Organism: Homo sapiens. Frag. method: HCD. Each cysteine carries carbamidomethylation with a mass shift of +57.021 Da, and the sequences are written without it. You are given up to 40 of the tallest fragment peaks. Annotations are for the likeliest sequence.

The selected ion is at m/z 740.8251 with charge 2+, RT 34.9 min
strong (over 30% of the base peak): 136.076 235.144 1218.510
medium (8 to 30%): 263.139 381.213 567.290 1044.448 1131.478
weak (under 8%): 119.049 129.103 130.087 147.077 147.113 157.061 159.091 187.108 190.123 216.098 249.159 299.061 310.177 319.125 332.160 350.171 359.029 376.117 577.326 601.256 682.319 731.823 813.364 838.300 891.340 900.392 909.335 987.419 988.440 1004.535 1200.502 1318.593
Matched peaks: y1+ 147.113; y2+ 310.177; y3+ 381.213; y4+ 567.290; y5+ 682.319; y6+ 813.364; y7+ 900.392; y8+ 987.419; y9+ 1044.448; y10+ 1131.478; y11+ 1218.510; b2+ 263.139; b3+ 350.171; y1-H2O+ 129.103; y1-NH3+ 130.087; y11-H2O+ 1200.502; b3-H2O+ 332.160; a2+ 235.144; precursor-H2O++ 731.823; internal VS 187.108; internal SSGS 319.125; immonium Y 136.076; immonium W 159.091
Peptide: YVSSGSSMDWAYK
Confidence: near certain
Theoretical neutral mass: 1479.6340 Da | Explained intensity: 91% | Bonds covered: 11 of 12 | From protein: Carboxypeptidase A6 (CPA6, Q8N4T0) | Taxon: Homo sapiens | Measured neutral mass: 1479.636 Da | Residues whose order the peaks leave open: Y1-V2